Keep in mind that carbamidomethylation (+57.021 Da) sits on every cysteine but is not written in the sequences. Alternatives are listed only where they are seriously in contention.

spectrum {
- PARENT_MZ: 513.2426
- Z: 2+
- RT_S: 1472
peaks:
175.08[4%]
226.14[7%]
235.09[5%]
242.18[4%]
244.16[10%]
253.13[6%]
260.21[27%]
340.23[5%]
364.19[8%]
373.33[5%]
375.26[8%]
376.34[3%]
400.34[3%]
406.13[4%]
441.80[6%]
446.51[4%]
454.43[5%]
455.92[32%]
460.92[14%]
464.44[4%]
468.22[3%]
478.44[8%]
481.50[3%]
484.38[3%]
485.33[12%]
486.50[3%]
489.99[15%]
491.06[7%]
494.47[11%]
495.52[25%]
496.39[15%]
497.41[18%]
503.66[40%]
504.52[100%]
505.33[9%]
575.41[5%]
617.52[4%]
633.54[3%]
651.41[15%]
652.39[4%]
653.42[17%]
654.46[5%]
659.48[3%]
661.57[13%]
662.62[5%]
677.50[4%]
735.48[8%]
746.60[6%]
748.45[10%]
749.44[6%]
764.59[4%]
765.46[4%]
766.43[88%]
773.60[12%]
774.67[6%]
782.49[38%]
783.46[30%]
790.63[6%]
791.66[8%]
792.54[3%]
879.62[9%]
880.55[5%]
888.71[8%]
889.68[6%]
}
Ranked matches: {"DKEYDDLK": 0.99}
Mods: none
Chemical formula: C44H68N10O18
Precursor error: -0.6 ppm
Cleavages seen: 6 of 7
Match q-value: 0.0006
Measured neutral mass: 1024.471 Da
Assigned peaks: b2-H2O (226.14), b2 (244.16), y2 (260.21), b3 (373.33), y3 (375.26), y7 2+ (455.92), p-H2O 2+ (504.52), b5 (651.41), b5 M+1 (652.39), y5 (653.42), y5 M+1 (654.46), b6-H2O (748.45), y6-NH3 (765.46), b6 (766.43), y6 (782.49), b7 (879.62), b7 M+1 (880.55)

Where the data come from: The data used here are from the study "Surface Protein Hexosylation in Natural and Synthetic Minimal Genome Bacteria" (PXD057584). Organisms in this study: Mycoplasmoides genitalium G37 and Mycoplasma mycoides subsp. capri str. GM12. Sample conditions: strain: JCVI-Syn3A; material: membrane-enriched cell fraction; genotype: synthetic minimal genome; medium: SP4 medium with 3 mg/mL maltose; time: stationary phase; extract: trypsin/Lys-C digest, C18 cleanup. Digestion protease: trypsin. Instrument for these spectra: LTQ Orbitrap Velos Pro. Low-resolution MS/MS; allow 0.5 m/z on fragment masses.